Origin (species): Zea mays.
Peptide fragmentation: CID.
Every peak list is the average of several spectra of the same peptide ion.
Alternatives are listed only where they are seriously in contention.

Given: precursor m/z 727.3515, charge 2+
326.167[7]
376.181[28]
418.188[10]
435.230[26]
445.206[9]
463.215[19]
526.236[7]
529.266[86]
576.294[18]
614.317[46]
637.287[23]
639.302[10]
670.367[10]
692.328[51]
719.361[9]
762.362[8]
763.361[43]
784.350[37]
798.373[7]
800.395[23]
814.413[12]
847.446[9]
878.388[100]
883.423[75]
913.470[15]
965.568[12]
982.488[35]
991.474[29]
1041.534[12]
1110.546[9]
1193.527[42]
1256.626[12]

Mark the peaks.
529.266,y4
692.328,y5
763.361,y6
878.388,y7
991.474,y8
1193.527,y10
376.181,b3
463.215,b4
576.294,b5
762.362,b7
445.206,b4-H2O

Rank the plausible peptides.
FLDSLDAYPEQR (very strong)

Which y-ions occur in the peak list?
y4, y5, y6, y7, y8 and y10.